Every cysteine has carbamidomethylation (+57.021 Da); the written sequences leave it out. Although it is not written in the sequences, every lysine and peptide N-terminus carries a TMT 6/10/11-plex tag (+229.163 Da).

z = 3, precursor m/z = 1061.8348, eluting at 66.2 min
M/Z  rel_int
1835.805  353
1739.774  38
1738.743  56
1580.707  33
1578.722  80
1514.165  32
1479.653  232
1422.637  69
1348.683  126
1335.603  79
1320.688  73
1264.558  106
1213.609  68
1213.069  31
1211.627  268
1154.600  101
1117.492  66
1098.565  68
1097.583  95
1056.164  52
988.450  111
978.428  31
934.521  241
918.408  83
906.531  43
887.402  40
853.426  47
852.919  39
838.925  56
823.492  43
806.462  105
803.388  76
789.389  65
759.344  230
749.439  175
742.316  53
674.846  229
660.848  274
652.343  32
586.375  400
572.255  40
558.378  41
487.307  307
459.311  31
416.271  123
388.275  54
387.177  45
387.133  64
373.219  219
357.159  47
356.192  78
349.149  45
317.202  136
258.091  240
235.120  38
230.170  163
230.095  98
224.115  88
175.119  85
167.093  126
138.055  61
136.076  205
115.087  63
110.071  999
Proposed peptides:
#1 SVAVYGQYGGHPCVGSAFETQPCEPTR (prob. 0.99)
PTMs: only the fixed ones; Explained intensity: 85%; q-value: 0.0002; Measured neutral mass: 3182.483 Da
Peak assignments: 110.071 is imm. H; 136.076 is imm. Y; 175.119 is y1; 230.095 is internal-PC-CO; 230.170 is tag ion; 235.120 is internal-HP; 258.091 is internal-PC; 317.202 is b1; 349.149 is internal-YGQ; 356.192 is y3-NH3; 357.159 is internal-PCV; 373.219 is y3; 387.133 is internal-PCE; 388.275 is a2; 416.271 is b2; 459.311 is a3; 487.307 is b3; 558.378 is a4; 586.375 is b4; 674.846 is b11++; 742.316 is y6-NH3; 749.439 is b5; 759.344 is y6; 803.388 is b13++; 806.462 is b6; 852.919 is b14++; 853.426 is b14++ 13C; 887.402 is y7; 918.408 is y16++; 934.521 is b7; 978.428 is y17-NH3++; 988.450 is y8; 1056.164 is parent-NH3+++; 1097.583 is b8; 1117.492 is y9; 1154.600 is b9; 1211.627 is b10; 1213.069 is b21++; 1264.558 is y10; 1320.688 is a11; 1335.603 is y11; 1348.683 is b11; 1422.637 is y12; 1479.653 is y13; 1578.722 is y14; 1738.743 is y15; 1835.805 is y16

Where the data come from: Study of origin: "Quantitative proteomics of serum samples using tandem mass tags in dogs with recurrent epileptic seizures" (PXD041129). The sample derives from Canis lupus. The sample: material: serum. The sample was digested using trypsin. The experiment used Q Exactive as its mass spectrometer.